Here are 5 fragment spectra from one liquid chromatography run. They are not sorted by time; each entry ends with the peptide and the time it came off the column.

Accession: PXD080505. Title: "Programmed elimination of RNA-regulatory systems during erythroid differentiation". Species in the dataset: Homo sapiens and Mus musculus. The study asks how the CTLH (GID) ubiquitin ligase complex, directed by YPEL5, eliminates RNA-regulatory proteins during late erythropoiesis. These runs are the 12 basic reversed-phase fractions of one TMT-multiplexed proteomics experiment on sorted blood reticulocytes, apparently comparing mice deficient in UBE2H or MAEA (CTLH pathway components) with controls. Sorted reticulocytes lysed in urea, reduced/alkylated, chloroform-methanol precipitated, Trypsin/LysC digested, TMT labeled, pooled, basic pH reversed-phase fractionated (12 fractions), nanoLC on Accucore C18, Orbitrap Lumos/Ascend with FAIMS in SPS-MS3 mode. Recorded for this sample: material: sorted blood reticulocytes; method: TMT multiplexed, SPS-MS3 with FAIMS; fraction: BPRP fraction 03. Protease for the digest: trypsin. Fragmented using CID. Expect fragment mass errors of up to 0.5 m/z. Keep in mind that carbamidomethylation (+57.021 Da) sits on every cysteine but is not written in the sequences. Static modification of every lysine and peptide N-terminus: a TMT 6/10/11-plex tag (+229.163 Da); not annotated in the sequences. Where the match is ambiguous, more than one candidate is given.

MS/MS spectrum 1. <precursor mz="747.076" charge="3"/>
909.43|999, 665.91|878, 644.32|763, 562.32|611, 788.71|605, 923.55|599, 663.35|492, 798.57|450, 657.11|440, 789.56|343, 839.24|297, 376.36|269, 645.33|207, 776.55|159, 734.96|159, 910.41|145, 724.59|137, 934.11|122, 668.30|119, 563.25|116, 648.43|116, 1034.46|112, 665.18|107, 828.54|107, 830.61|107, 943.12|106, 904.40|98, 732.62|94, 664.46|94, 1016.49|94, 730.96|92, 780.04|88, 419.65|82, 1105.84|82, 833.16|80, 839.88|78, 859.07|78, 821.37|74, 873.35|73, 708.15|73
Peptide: DVEAPPAPQNSQLTWK 99%
Interpreted peaks:
- 376.36: y1
- 562.32: y2
- 563.25: y2 iso1
- 644.32: b4
- 663.35: y3
- 664.46: y3 iso1
- 665.91: y9 2+
- 668.30: b11 2+
- 732.62: b12 2+
- 776.55: y4
- 780.04: b13-H2O 2+
- 788.71: b13 2+
- 798.57: y12 2+
- 821.37: b6-NH3
- 830.61: b14-H2O 2+
- 839.88: b14 2+
- 904.40: y5
- 909.43: b7
- 910.41: b7 iso1
- 923.55: b15-H2O 2+
Eluted at 51.2 min

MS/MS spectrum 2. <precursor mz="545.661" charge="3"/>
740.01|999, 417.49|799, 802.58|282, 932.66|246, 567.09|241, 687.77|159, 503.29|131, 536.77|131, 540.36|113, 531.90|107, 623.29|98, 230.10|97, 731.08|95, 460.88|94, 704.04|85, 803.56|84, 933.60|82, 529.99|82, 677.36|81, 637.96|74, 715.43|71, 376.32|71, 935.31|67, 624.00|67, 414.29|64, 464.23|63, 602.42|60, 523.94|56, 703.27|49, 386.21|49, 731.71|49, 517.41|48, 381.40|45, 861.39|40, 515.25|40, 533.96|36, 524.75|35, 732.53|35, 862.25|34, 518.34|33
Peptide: MKDSLVLQSR 99%
Interpreted peaks:
- 417.49: b3 2+
- 460.88: b4 2+
- 503.29: y4
- 517.41: b5 2+
- 567.09: b6 2+
- 602.42: y5
- 623.29: b7 2+
- 637.96: y9 2+
- 687.77: b8 2+
- 715.43: y6
- 731.08: b9 2+
- 802.58: y7
- 803.56: y7 iso1
Eluted at 36.1 min

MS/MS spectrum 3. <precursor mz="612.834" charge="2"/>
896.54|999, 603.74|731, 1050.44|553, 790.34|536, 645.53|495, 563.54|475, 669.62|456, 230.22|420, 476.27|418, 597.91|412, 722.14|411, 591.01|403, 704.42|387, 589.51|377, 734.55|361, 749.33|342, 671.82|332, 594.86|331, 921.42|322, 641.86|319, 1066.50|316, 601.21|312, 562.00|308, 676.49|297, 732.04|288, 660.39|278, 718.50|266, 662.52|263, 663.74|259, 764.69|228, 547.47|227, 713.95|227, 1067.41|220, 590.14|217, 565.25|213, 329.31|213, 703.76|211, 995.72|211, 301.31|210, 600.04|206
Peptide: VFLSNMER 99%
Interpreted peaks:
- 301.31: a1
- 329.31: b1
- 476.27: b2
- 589.51: b3
- 603.74: parent-H2O 2+
- 676.49: b4
- 749.33: y6
- 790.34: b5
- 896.54: y7
- 921.42: b6
- 1050.44: b7
Eluted at 45.5 min

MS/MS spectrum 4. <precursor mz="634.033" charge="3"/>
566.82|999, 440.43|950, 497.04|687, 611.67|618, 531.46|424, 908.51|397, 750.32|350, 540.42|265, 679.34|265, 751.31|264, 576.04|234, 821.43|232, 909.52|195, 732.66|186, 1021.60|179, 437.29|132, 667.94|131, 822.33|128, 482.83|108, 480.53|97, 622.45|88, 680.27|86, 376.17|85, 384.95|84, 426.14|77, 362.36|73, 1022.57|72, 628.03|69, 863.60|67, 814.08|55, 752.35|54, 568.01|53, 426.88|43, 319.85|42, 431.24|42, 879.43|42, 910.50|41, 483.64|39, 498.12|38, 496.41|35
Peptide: IHTGLQLSAALEYVR 99%
Interpreted peaks:
- 319.85: b4 2+
- 376.17: b5 2+ or y6 2+
- 437.29: y3
- 440.43: b6 2+
- 497.04: b7 2+
- 531.46: b8-H2O 2+
- 540.42: b8 2+
- 576.04: b9 2+
- 611.67: b10 2+
- 628.03: parent-H2O 3+
- 667.94: b11 2+
- 679.34: y5
- 680.27: y5 iso1
- 732.66: b12 2+
- 750.32: y6
- 814.08: b13 2+
- 821.43: y7
- 822.33: y7 iso1
- 863.60: b14 2+
- 879.43: b6
- 908.51: y8
- 909.52: y8 iso1
- 1021.60: y9
- 1022.57: y9 iso1
Eluted at 68.0 min

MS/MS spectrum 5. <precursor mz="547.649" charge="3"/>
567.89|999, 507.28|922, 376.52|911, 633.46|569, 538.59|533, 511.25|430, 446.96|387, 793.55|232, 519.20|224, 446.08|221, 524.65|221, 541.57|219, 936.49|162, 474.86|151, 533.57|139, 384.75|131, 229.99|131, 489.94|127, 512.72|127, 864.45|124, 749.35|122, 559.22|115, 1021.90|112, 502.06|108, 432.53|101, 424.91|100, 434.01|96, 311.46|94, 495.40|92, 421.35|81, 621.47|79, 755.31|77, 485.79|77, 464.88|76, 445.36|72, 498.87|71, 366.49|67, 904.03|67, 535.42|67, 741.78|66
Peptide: SLESFVELMK 99%
Interpreted peaks:
- 376.52: y1
- 424.91: y5 2+
- 446.96: b6 2+
- 507.28: y2
- 511.25: b7 2+
- 559.22: b3
- 567.89: b8 2+
- 633.46: b9 2+
- 749.35: y4
- 793.55: b5
Eluted at 82.4 min